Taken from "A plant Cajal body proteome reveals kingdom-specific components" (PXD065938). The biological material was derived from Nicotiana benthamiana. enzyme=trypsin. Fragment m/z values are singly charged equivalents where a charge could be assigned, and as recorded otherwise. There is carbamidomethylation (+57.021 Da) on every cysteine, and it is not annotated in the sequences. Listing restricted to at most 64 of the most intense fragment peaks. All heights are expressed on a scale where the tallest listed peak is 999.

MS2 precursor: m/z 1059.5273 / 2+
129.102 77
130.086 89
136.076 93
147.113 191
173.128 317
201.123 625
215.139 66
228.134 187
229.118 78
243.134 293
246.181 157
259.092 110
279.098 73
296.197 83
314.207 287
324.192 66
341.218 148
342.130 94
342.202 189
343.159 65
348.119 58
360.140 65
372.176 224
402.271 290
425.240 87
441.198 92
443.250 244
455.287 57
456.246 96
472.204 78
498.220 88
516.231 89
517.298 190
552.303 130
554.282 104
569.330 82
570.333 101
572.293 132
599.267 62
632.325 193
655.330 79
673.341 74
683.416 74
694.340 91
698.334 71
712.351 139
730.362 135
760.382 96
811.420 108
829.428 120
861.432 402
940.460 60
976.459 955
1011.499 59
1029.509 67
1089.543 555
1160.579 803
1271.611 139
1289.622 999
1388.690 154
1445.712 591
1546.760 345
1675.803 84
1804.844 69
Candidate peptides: {"SIIEETGVEAIDTQDDGVVK": "secure"}
Mods: none
Theoretical neutral mass: 2117.0376 Da
Precursor error: +1.2 ppm
Cleavages seen: 17 of 19
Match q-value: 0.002
Order not fixed by the main ion series: S1-I2, G17-V18
Fragment ions: 129.102 y1-H2O, 130.086 y1-NH3, 147.113 y1, 173.128 a2, 201.123 b2, 215.139 IE-CO internal, 229.118 VE internal, 243.134 IE internal, 246.181 y2, 259.092 EE internal, 296.197 b3-H2O, 314.207 b3, 342.130 EET-H2O internal, 360.140 EET internal, 372.176 IEE internal, 402.271 y4, 425.240 b4-H2O, 443.250 b4, 517.298 y5, 554.282 b5-H2O, 572.293 b5, 632.325 y6, 655.330 b6-H2O, 673.341 b6, 712.351 b7-H2O, 730.362 b7, 760.382 y7, 811.420 b8-H2O, 829.428 b8, 861.432 y8, 940.460 b9-H2O, 976.459 y9, 1011.499 b10-H2O, 1029.509 b10, 1089.543 y10, 1160.579 y11, 1271.611 y12-H2O, 1289.622 y12, 1388.690 y13, 1445.712 y14, 1546.760 y15, 1675.803 y16, 1804.844 y17